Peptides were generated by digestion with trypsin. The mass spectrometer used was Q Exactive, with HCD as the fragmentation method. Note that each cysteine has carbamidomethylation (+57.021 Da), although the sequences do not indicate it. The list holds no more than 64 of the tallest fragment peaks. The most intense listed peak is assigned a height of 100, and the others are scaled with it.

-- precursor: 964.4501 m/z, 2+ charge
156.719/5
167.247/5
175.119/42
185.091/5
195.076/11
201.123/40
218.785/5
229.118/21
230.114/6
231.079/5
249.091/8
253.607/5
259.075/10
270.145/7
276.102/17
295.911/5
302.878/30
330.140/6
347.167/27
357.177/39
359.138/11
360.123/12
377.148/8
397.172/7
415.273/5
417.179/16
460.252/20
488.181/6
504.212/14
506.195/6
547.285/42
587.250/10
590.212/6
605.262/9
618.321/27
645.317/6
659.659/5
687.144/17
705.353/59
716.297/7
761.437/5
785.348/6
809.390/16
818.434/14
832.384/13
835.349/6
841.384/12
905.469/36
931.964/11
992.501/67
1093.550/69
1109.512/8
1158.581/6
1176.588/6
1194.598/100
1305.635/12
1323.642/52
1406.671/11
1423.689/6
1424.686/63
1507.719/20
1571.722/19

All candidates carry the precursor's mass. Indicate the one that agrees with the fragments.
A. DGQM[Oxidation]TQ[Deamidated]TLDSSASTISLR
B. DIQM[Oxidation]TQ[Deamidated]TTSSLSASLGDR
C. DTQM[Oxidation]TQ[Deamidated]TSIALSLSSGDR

Best fit: B
Matched b and y fragment ions: 1 for A, 19 for B and 3 for C.

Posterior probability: 0.99
Peak assignments: 175.119 (y1) | 201.123 (a2) | 229.118 (b2) | 231.079 (int(M[Oxidation]T-H2O)) | 249.091 (int(M[Oxidation]T)) | 276.102 (int(QM[Oxidation])) | 330.140 (y3-NH3) | 347.167 (y3) | 357.177 (b3) | 359.138 (int(QM[Oxidation]T-H2O)) | 377.148 (int(QM[Oxidation]T)) | 460.252 (y4) | 504.212 (b4) | 506.195 (int(QM[Oxidation]TQ[Deamidated])) | 547.285 (y5) | 587.250 (b5-H2O) | 605.262 (b5) | 618.321 (y6) | 705.353 (y7) | 716.297 (b6-H2O) | 818.434 (y8) | 835.349 (b7) | 841.384 (y16-H2O^2+) | 905.469 (y9) | 992.501 (y10) | 1093.550 (y11) | 1176.588 (y12-H2O) | 1194.598 (y12) | 1305.635 (y13-H2O) | 1323.642 (y13) | 1406.671 (y14-H2O) | 1424.686 (y14) | 1507.719 (y15-CH4SO) | 1571.722 (y15)